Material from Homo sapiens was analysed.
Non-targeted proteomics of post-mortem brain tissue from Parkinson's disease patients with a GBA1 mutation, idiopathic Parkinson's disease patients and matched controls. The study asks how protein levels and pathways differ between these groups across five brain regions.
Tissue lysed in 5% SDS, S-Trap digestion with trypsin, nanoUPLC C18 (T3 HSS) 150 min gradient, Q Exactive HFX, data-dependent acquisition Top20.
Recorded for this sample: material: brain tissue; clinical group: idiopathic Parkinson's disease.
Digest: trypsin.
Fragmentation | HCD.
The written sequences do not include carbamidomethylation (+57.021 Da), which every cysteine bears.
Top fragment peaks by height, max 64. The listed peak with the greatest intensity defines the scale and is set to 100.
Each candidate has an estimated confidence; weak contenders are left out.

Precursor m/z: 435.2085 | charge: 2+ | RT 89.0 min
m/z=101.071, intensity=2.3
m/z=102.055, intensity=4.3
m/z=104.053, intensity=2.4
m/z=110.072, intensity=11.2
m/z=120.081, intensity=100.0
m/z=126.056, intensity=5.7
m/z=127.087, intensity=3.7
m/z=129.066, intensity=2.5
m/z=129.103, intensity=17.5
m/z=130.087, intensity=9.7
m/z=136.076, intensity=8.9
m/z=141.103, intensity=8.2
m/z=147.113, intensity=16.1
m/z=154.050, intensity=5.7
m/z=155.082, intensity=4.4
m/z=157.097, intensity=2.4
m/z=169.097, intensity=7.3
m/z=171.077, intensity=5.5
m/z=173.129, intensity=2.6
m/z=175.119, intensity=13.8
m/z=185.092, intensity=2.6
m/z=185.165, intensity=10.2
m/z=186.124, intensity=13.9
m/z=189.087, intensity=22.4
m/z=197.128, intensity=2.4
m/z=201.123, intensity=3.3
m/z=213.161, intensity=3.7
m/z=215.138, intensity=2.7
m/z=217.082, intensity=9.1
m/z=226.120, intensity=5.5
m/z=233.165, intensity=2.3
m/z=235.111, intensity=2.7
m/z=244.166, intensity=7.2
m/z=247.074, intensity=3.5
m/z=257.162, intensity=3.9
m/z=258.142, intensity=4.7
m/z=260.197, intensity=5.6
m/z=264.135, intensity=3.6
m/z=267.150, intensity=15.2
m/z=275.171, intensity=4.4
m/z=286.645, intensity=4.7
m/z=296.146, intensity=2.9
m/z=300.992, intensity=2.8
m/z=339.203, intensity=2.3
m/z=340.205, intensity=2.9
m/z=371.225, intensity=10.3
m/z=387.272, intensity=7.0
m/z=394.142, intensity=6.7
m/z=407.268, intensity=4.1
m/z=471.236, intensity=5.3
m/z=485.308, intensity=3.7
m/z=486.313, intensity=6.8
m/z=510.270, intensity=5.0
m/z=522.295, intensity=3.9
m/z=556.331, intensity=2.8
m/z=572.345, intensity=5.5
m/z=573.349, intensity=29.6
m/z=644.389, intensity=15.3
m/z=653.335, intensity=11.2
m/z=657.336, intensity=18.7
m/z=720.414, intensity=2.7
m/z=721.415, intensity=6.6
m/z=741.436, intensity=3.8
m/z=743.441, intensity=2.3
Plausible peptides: {"SEMDFLK": 0.99}
Formula: C38H60N8O13S
Matched intensity: 40%
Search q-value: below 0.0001
Source protein: RAB11-binding protein RELCH (RELCH, Q9P260)
Position in protein: 385-391
Species: Homo sapiens
Stretches of unproven order: S1-E2
Fragment annotation:
147.113,y1
260.197,y2
407.268,y3
522.295,y4
653.335,y5
217.082,b2
129.103,y1-H2O
130.087,y1-NH3
189.087,a2
394.142,int(MDF)
102.055,imm(E)
104.053,imm(M)
120.081,imm(F)